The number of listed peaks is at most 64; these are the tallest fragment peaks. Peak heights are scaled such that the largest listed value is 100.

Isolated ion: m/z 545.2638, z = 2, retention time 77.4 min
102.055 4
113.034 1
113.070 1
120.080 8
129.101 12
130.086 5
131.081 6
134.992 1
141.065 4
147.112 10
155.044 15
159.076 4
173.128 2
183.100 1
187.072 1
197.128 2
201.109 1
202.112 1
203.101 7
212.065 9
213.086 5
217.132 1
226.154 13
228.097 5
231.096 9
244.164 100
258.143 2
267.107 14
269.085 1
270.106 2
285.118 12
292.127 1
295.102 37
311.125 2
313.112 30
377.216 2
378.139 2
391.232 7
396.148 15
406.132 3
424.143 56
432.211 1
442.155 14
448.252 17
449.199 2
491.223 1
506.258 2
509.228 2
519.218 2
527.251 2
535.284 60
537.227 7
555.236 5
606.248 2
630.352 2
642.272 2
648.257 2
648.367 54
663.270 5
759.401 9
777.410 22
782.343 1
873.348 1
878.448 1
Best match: GN[Ammonia-loss]GTELSGFPK (75%)
Interpreted peaks: y1 +K (147.11) | y2 +P (244.16) | y3 +F (391.23) | y4 +G (448.25) | y5 +S (535.28) | y6 +L (648.37) | y7 +E (777.41) | y8 +T (878.45) | b2 +GN[Ammonia-loss] (155.04) | b3 +G (212.07) | b4 +T (313.11) | b5 +E (442.16) | b6 +L (555.24) | b7 +S (642.27) | y1-H2O (129.10) | y1-NH3 (130.09) | y2-H2O (226.15) | y6-H2O (630.35) | y7-H2O (759.40) | b4-H2O (295.10) | b5-H2O (424.14) | b6-H2O (537.23) | a4 (285.12) | internal GT-CO (131.08) | internal GT-H2O (141.07) | internal GT (159.08) | internal TE-CO (203.10) | internal TE-H2O (213.09) | internal TE (231.10) | internal LSG (258.14) | internal SGF (292.13) | imm(E) (102.06) | imm(F) (120.08)

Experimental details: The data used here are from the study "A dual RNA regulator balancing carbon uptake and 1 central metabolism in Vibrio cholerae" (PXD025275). The sample derives from Vibrio cholerae O1 biovar El Tor str. N16961. Co-immunoprecipitation proteomics to identify proteins binding the small protein VcdP in Vibrio cholerae. Wild-type cells carrying an empty vector control or a SPA-tagged VcdP over-expression plasmid were pulled down with anti-FLAG antibody, in three replicates each. Experimental condition: material: cell lysate immunoprecipitate; genotype: wild type with empty vector control; treatment: anti-FLAG pull-down; medium: LB; time: mid-log phase. Enzyme used for proteolysis: trypsin. Run on Q Exactive Plus, fragmented with HCD.